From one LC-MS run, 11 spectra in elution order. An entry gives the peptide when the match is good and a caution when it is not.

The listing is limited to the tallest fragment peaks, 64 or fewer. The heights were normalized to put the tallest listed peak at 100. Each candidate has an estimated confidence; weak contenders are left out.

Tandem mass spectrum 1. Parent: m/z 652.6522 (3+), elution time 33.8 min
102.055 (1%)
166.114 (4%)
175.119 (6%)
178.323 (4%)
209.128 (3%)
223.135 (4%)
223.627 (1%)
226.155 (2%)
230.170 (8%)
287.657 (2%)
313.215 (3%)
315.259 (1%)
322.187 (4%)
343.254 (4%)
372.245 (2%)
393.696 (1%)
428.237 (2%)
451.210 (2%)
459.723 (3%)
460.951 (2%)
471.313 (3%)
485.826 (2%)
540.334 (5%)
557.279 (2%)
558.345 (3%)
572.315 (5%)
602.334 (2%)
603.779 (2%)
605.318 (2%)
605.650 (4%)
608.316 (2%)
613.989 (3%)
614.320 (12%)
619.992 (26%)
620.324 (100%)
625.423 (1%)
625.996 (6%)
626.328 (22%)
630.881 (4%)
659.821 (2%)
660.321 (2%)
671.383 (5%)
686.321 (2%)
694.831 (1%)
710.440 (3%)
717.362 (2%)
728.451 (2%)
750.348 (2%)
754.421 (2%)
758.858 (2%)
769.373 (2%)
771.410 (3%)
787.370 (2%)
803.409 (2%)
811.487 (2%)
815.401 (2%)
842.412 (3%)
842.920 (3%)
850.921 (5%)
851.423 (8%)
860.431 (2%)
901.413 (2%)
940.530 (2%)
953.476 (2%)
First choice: [TMT6plex]-LQS[Phospho]IGTENTEENRR
P(correct): 0.55
Could also be: [TMT6plex]-LQSIGT[Phospho]ENTEENRR, 0.45
These differ only in where the modification sits.
Ions assigned (first sequence): 102.055 is E immonium, 166.114 is y2 2+, 175.119 is y1, 223.135 is y3 2+, 230.170 is whole tag, 287.657 is y4 2+, 315.259 is a1, 343.254 is b1, 393.696 is y6-H2O 2+, 428.237 is y3-NH3, 451.210 is y7-NH3 2+, 459.723 is y7 2+, 471.313 is b2, 540.334 is b3-H3PO4, 557.279 is y4-NH3, 619.992 is prec-H3PO4 3+, 659.821 is y11 2+, 660.321 is y11 2+ iso1, 686.321 is y5-NH3, 710.440 is b5-H3PO4, 787.370 is y6-NH3, 811.487 is b6-H3PO4, 901.413 is y7-NH3, 940.530 is b7-H3PO4

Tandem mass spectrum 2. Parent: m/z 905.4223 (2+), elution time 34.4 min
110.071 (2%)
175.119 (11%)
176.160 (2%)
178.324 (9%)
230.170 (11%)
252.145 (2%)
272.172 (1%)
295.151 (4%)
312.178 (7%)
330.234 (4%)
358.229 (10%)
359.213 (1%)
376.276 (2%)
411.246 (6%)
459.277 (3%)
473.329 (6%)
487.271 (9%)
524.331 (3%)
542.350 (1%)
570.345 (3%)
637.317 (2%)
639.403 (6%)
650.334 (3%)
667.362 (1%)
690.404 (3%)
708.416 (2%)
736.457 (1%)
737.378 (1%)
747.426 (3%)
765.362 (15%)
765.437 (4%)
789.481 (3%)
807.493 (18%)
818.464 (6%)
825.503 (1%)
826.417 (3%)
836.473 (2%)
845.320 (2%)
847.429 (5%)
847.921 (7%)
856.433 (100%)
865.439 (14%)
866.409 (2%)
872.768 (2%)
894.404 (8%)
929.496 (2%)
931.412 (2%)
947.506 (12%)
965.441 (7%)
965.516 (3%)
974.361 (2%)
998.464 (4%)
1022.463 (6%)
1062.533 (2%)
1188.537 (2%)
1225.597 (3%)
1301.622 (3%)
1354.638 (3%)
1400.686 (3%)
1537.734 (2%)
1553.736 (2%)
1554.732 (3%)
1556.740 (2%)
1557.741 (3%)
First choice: [TMT6plex]-QEYDEAGPS[Phospho]IVHR
P(correct): 0.99
Could also be: none in contention
Ions assigned: 110.071 is H immonium, 175.119 is y1, 230.170 is whole tag, 295.151 is y2-NH3, 312.178 is y2, 330.234 is a1, 358.229 is b1, 411.246 is y3, 459.277 is a2, 487.271 is b2, 524.331 is y4, 650.334 is b3, 690.404 is y6-H3PO4, 747.426 is y7-H3PO4, 765.362 is b4, 818.464 is y8-H3PO4, 856.433 is prec-H3PO4 2+, 866.409 is a5, 894.404 is b5, 947.506 is y9-H3PO4, 965.441 is b6, 1022.463 is b7, 1062.533 is y10-H3PO4, 1188.537 is b9-H3PO4, 1225.597 is y11-H3PO4, 1301.622 is b10-H3PO4, 1354.638 is y12-H3PO4, 1400.686 is b11-H3PO4

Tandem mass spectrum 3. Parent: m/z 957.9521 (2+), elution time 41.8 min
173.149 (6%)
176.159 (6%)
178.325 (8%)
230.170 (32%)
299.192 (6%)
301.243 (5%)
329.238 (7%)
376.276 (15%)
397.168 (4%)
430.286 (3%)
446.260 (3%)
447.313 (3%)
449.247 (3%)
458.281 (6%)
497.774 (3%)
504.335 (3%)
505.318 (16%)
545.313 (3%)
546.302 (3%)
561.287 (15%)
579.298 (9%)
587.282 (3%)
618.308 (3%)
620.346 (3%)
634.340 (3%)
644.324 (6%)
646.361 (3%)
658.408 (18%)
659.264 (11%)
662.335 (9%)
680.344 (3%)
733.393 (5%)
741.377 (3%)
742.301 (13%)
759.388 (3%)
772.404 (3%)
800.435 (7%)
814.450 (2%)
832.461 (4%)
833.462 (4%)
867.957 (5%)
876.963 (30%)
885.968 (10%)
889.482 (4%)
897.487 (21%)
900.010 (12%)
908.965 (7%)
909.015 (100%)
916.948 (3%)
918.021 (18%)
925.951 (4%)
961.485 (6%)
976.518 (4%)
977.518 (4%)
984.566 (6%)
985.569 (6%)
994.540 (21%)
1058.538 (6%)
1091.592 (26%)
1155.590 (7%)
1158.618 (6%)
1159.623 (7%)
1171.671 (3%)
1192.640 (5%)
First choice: [TMT6plex]-S[Phospho]FDTPPPPM[Oxidation]DEK[TMT6plex]
P(correct): 0.99
Could also be: none in contention
Ions assigned: 230.170 is whole tag, 376.276 is y1, 397.168 is b1, 446.260 is b2-H3PO4, 505.318 is y2, 561.287 is b3-H3PO4, 620.346 is y3, 659.264 is b3, 662.335 is b4-H3PO4, 742.301 is b4-H2O, 759.388 is b5-H3PO4, 800.435 is y5-CH4SO, 897.487 is y6-CH4SO, 908.965 is prec-H3PO4 2+, 925.951 is prec-CH4SO 2+, 961.485 is y6, 994.540 is y7-CH4SO, 1058.538 is y7, 1091.592 is y8-CH4SO, 1155.590 is y8, 1192.640 is y9-CH4SO

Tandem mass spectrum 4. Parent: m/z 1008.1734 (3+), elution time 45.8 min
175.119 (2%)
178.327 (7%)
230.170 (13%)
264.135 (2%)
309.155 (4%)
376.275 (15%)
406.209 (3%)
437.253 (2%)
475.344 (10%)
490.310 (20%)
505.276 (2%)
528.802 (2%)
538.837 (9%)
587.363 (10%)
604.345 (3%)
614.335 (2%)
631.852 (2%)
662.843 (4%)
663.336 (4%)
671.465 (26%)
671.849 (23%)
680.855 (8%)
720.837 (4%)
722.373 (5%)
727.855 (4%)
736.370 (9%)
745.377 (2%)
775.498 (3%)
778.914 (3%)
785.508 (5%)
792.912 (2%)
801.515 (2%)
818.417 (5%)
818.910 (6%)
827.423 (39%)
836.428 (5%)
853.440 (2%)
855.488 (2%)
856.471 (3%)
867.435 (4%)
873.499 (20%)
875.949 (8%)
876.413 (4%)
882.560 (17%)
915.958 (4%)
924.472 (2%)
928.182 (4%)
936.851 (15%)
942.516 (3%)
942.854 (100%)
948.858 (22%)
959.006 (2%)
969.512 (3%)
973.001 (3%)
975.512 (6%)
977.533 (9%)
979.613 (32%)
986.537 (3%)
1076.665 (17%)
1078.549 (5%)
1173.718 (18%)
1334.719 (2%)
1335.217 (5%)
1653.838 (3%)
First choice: [TMT6plex]-TGIRTDS[Phospho]REDEIS[Phospho]PPPPNPVVK[TMT6plex]
P(correct): 0.98
Could also be: none in contention
Ions assigned: 230.170 is whole tag, 309.155 is int. PPN, 376.275 is y1, 406.209 is int. PPPN, 437.253 is b6 2+, 475.344 is y2, 490.310 is y7 2+, 505.276 is int. PPNPV, 538.837 is y8 2+, 587.363 is y9 2+, 604.345 is int. PPNPVV, 614.335 is b9-H3PO4 2+, 671.465 is y4, 671.849 is b10-H3PO4 2+, 720.837 is b10 2+, 736.370 is b11-H3PO4 2+, 785.508 is y5, 792.912 is b12-H3PO4 2+, 855.488 is b6-H2O, 856.471 is b6-NH3, 873.499 is b6, 876.413 is b13-H3PO4 2+, 882.560 is y6, 942.516 is b7-H3PO4, 975.512 is prec-H3PO4 3+, 979.613 is y7, 1076.665 is y8, 1173.718 is y9

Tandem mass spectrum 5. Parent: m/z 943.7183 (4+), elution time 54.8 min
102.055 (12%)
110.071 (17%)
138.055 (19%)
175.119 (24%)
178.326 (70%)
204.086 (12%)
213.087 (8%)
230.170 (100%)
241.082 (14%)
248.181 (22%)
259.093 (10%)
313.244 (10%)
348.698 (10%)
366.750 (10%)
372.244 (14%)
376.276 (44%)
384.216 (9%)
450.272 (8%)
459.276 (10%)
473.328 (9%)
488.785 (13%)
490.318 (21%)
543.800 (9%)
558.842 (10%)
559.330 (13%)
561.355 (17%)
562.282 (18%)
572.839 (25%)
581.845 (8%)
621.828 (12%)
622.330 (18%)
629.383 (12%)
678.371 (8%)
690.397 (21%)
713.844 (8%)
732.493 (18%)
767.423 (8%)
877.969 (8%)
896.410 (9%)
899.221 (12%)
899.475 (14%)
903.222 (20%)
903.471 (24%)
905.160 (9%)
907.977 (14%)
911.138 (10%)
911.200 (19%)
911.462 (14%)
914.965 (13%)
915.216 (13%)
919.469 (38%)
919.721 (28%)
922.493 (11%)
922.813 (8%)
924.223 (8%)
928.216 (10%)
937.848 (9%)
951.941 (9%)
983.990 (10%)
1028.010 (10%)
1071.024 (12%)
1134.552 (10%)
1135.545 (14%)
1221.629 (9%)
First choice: [TMT6plex]-K[TMT6plex]SS[Phospho]SSVQLM[Oxidation]ESSESTNTTIEDEDTK[TMT6plex]VR
P(correct): 0.55
Could also be: [TMT6plex]-K[TMT6plex]S[Phospho]SSSVQLM[Oxidation]ESSESTNTTIEDEDTK[TMT6plex]VR, 0.25; [TMT6plex]-K[TMT6plex]SSS[Phospho]SVQLM[Oxidation]ESSESTNTTIEDEDTK[TMT6plex]VR, 0.05
These differ only in where the modification sits.
Ions assigned (first sequence): 102.055 is E immonium, 175.119 is y1, 230.170 is whole tag, 366.750 is y4 2+, 372.244 is b3-H3PO4 2+, 459.276 is b5-H3PO4 2+, 488.785 is y6 2+, 572.839 is b7-H3PO4 2+, 621.828 is b7 2+, 629.383 is b8-H3PO4 2+, 678.371 is b8 2+, 732.493 is y4, 767.423 is b10-H3PO4 2+, 911.462 is b4-NH3, 919.469 is y14 2+, 983.990 is y15 2+, 1071.024 is y17 2+, 1135.545 is y18 2+

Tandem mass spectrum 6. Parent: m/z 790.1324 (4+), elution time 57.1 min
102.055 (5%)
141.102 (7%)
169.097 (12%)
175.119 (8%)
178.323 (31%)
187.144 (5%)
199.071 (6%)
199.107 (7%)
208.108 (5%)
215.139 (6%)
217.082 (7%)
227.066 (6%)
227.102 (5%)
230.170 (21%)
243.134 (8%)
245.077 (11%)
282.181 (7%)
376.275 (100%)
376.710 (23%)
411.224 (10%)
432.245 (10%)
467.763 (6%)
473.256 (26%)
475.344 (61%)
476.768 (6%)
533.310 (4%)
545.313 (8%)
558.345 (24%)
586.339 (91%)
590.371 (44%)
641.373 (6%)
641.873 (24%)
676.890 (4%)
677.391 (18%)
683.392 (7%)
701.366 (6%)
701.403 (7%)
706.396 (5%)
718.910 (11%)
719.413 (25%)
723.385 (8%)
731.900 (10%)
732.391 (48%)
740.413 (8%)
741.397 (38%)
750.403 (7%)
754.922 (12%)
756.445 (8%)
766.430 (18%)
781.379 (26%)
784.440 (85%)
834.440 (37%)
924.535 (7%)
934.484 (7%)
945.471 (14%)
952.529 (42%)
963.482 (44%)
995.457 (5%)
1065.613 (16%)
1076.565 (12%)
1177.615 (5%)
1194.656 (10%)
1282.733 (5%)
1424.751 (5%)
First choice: [TMT6plex]-ENIPTPALES[Phospho]TESSNTTIEDEDVK[TMT6plex]
P(correct): 0.25
Could also be: [TMT6plex]-ENIPTPALESTES[Phospho]SNTTIEDEDVK[TMT6plex], 0.25; [TMT6plex]-ENIPTPALESTESS[Phospho]NTTIEDEDVK[TMT6plex], 0.25; [TMT6plex]-ENIPTPALEST[Phospho]ESSNTTIEDEDVK[TMT6plex], 0.15
These differ only in where the modification sits.
Ions assigned (first sequence): 102.055 is E immonium, 141.102 is int. PA-CO, 169.097 is int. PA, 187.144 is int. TI-CO, 199.071 is int. ES-H2O, 199.107 is int. PT, 215.139 is int. TI, 217.082 is int. ES, 227.066 is int. ED-H2O, 230.170 is whole tag, 243.134 is int. LE, 245.077 is int. ED, 282.181 is int. PAL, 376.275 is y1, 411.224 is int. PALE, 473.256 is b2, 475.344 is y2, 558.345 is a3, 586.339 is b3, 590.371 is y3, 683.392 is b4, 701.403 is y4-H2O, 719.413 is y4, 756.445 is a5, 766.430 is b5-H2O, 784.440 is b5, 834.440 is y5, 924.535 is a7, 945.471 is y6-H2O, 952.529 is b7, 963.482 is y6, 1065.613 is b8, 1076.565 is y7, 1177.615 is y8, 1194.656 is b9

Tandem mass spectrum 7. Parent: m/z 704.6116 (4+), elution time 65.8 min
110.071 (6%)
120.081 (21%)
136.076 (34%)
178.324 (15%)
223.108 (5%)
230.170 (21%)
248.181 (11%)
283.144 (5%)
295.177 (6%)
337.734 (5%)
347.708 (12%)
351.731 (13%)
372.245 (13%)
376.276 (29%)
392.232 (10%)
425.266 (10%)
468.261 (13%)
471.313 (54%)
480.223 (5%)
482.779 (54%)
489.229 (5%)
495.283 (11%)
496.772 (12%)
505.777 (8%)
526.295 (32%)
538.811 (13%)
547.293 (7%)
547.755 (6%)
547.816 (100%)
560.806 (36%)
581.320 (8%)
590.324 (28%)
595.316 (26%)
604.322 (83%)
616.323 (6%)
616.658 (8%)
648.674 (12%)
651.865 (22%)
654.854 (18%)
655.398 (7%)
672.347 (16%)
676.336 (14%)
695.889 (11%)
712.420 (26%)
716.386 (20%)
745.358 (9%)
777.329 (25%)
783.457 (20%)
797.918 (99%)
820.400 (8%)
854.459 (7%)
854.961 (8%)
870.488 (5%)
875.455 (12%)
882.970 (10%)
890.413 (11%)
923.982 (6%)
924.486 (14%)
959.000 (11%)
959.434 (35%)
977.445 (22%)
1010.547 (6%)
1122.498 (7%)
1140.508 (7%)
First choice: [TMT6plex]-AAVPSGAST[Phospho]GIYEALELRDNDK[TMT6plex]
P(correct): 0.95
Could also be: none in contention
Ions assigned: 136.076 is Y immonium, 230.170 is whole tag, 372.245 is b2, 376.276 is y1, 471.313 is b3, 495.283 is y6 2+, 651.865 is y9 2+, 655.398 is b5, 712.420 is b6, 716.386 is y10 2+, 783.457 is b7, 797.918 is y11 2+, 854.459 is y12 2+, 854.961 is y12 2+ iso1, 870.488 is b8, 882.970 is y13 2+, 924.486 is y14-H3PO4 2+, 1010.547 is b10-H3PO4

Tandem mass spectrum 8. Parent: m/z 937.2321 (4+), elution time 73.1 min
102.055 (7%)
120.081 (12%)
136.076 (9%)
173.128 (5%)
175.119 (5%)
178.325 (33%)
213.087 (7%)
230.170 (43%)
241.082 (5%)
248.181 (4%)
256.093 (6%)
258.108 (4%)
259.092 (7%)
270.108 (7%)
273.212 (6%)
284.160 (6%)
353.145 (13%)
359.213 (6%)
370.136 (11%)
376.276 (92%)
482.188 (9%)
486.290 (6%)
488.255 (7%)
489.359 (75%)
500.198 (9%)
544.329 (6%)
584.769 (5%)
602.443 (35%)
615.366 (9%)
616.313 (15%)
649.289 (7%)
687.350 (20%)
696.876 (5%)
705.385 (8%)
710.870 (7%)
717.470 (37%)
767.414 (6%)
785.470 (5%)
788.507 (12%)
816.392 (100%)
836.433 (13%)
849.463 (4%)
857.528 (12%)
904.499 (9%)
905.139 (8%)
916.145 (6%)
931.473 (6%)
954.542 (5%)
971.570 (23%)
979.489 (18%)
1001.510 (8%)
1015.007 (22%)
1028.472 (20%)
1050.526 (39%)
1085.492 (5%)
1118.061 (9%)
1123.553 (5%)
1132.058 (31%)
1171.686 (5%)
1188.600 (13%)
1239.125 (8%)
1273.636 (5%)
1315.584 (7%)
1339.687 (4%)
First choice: [TMT6plex]-EEQAEPDGTEVADK[TMT6plex]AAYLTSLNS[Phospho]ADLLK[TMT6plex]
P(correct): 0.98
Could also be: none in contention
Ions assigned: 102.055 is E immonium, 136.076 is Y immonium, 213.087 is int. PD, 230.170 is whole tag, 258.108 is int. EQ, 270.108 is int. PDG, 359.213 is b1, 376.276 is y1, 486.290 is y7-H3PO4 2+, 488.255 is b2, 489.359 is y2, 500.198 is int. PDGTE, 544.329 is int. ADK[TMT6plex], 602.443 is y3, 615.366 is int. ADK[TMT6plex]A, 616.313 is b3, 687.350 is b4, 717.470 is y4, 788.507 is y5, 816.392 is b5, 857.528 is y6-H3PO4, 971.570 is y7-H3PO4, 979.489 is b14 2+, 1015.007 is b15 2+, 1028.472 is b7, 1050.526 is b16 2+, 1085.492 is b8, 1123.553 is b17-NH3 2+, 1132.058 is b17 2+, 1171.686 is y9-H3PO4, 1188.600 is b18 2+, 1239.125 is b19 2+, 1273.636 is b20-H2O 2+, 1315.584 is b10

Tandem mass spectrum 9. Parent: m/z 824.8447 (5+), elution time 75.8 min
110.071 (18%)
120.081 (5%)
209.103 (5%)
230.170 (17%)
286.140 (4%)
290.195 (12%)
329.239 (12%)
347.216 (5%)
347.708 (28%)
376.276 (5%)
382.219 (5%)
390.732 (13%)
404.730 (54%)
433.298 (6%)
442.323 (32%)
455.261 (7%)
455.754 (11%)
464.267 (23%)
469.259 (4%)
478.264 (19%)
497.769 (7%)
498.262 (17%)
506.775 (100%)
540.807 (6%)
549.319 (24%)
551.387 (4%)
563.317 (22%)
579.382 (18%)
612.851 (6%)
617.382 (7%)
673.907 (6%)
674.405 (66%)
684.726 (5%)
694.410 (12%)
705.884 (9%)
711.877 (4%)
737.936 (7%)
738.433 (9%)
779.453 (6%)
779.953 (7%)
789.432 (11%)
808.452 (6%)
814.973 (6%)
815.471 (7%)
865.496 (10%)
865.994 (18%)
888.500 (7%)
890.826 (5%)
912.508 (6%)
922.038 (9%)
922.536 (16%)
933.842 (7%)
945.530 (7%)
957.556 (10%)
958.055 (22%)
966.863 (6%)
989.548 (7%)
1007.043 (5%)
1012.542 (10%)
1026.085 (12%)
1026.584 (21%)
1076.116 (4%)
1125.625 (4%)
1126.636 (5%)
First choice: [TMT6plex]-VIHDNFGIVEGLM[Oxidation]TTVHAITAT[Phospho]QK[TMT6plex]TVDGPSGK[TMT6plex]
P(correct): 0.90
Could also be: [TMT6plex]-VIHDNFGIVEGLM[Oxidation]TTVHAIT[Phospho]ATQK[TMT6plex]TVDGPSGK[TMT6plex], 0.05
These differ only in where the modification sits.
Ions assigned (first sequence): 110.071 is H immonium, 120.081 is F immonium, 209.103 is int. HA, 230.170 is whole tag, 286.140 is int. VEG, 290.195 is b3 2+, 329.239 is b1, 347.708 is b4 2+, 376.276 is y1, 404.730 is b5 2+, 433.298 is y2, 442.323 is b2, 469.259 is b6-H2O 2+, 478.264 is b6 2+, 497.769 is b7-H2O 2+, 498.262 is b7-NH3 2+, 506.775 is b7 2+, 551.387 is a3, 563.317 is b8 2+, 579.382 is b3, 612.851 is b9 2+, 617.382 is y4, 673.907 is y9 2+, 674.405 is y5, 694.410 is b4, 705.884 is b11 2+, 737.936 is y10 2+, 738.433 is y10 2+ iso1, 779.453 is y11-H3PO4 2+, 779.953 is y11-H3PO4 2+ iso1, 789.432 is y6, 808.452 is b5, 814.973 is y12-H3PO4 2+, 815.471 is y12-H3PO4 2+ iso1, 865.496 is y13-H3PO4 2+, 865.994 is y13-H3PO4 2+ iso1, 888.500 is y7, 922.038 is y14-H3PO4 2+, 922.536 is y14-H3PO4 2+ iso1, 957.556 is y15-H3PO4 2+, 958.055 is y15-H3PO4 2+ iso1, 989.548 is y8, 1012.542 is b7, 1026.085 is y16-H3PO4 2+, 1026.584 is y16-H3PO4 2+ iso1, 1125.625 is b8, 1126.636 is b8 iso1

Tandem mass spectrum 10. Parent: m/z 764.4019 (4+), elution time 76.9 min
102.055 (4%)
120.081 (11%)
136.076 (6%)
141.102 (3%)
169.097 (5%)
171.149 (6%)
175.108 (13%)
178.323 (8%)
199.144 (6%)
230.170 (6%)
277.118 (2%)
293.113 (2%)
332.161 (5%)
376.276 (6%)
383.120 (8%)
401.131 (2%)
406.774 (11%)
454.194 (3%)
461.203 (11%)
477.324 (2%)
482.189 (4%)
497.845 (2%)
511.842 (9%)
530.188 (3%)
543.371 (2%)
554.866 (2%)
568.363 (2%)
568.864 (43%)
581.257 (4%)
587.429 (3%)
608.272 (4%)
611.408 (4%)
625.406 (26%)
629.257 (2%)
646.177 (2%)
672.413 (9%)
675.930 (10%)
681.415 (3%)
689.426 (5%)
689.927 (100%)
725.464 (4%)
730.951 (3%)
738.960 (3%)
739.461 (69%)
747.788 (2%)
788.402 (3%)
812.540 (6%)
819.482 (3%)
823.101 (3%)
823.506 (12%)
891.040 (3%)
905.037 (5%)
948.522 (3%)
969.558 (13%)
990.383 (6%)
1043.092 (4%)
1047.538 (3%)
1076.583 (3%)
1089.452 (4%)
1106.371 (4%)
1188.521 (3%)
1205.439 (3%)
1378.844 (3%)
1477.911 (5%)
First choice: [TMT6plex]-K[TMT6plex]GPAPLNLEVPAYEFTS[Phospho]DDVVVVG
P(correct): 0.70
Could also be: [TMT6plex]-K[TMT6plex]GPAPLNLEVPAYEFT[Phospho]SDDVVVVG, 0.30
These differ only in where the modification sits.
Ions assigned (first sequence): 102.055 is E immonium, 120.081 is F immonium, 136.076 is Y immonium, 141.102 is int. PA-CO, 169.097 is int. PA, 171.149 is int. VV-CO, 175.108 is y2, 199.144 is int. VV, 230.170 is whole tag, 277.118 is int. EF, 293.113 is int. YE, 332.161 is int. PAY, 406.774 is b4 2+, 461.203 is int. PAYE, 511.842 is b6 2+, 568.864 is b7 2+, 587.429 is b1, 608.272 is int. PAYEF, 625.406 is b8 2+, 681.415 is b9-NH3 2+, 689.927 is b9 2+, 730.951 is b10-NH3 2+, 739.461 is b10 2+, 812.540 is b4, 823.506 is b12 2+, 905.037 is b13 2+, 969.558 is b14 2+, 1043.092 is b15 2+, 1378.844 is b9, 1477.911 is b10

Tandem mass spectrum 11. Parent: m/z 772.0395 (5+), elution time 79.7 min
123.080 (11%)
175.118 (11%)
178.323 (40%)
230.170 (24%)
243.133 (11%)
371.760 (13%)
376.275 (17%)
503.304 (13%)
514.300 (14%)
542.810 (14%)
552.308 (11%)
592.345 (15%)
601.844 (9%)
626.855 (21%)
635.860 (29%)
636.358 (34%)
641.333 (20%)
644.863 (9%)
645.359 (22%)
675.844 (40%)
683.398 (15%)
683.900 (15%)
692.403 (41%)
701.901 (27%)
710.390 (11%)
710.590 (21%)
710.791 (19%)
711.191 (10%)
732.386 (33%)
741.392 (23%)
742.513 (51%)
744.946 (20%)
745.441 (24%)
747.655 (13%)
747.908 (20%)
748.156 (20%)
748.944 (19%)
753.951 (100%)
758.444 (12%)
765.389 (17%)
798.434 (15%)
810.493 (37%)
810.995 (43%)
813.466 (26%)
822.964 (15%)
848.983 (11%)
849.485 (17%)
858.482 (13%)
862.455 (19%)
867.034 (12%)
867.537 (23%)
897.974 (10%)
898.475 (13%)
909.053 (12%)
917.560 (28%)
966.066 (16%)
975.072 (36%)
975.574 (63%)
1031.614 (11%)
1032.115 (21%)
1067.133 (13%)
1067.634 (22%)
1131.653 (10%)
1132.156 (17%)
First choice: [TMT6plex]-K[TMT6plex]EGNAS[Phospho]GVSLLEALDTILPPTRPTDK[TMT6plex]PLR
P(correct): 0.98
Could also be: none in contention
Ions assigned: 175.118 is y1, 230.170 is whole tag, 243.133 is int. LE, 371.760 is y4 2+, 514.300 is b6-H3PO4 2+, 542.810 is b7-H3PO4 2+, 592.345 is b8-H3PO4 2+, 635.860 is b9-H3PO4 2+, 636.358 is b9-H3PO4 2+ iso1, 641.333 is b8 2+, 675.844 is b9-H2O 2+, 692.403 is b10-H3PO4 2+, 732.386 is b10-H2O 2+, 741.392 is b10 2+, 742.513 is y4, 744.946 is y11-H2O 2+, 745.441 is y11-NH3 2+, 748.944 is b11-H3PO4 2+, 753.951 is y11 2+, 810.493 is y12 2+, 810.995 is y12 2+ iso1, 813.466 is b12-H3PO4 2+, 848.983 is b13-H3PO4 2+, 849.485 is b13-H3PO4 2+ iso1, 862.455 is b12 2+, 867.034 is y13 2+, 867.537 is y13 2+ iso1, 897.974 is b13 2+, 898.475 is b13 2+ iso1, 909.053 is y14-NH3 2+, 917.560 is y14 2+, 966.066 is y15-H2O 2+, 975.072 is y15 2+, 975.574 is y15 2+ iso1, 1031.614 is y16 2+, 1032.115 is y16 2+ iso1, 1067.133 is y17 2+, 1067.634 is y17 2+ iso1, 1131.653 is y18 2+, 1132.156 is y18 2+ iso1

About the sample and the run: The sample was sourced from Mus musculus. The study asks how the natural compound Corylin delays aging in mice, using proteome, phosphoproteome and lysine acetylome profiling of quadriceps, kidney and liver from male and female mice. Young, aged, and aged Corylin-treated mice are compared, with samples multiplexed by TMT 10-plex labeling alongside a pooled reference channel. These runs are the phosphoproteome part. The peptides come from proteins digested with trypsin. The measurements were made on Orbitrap Fusion Lumos.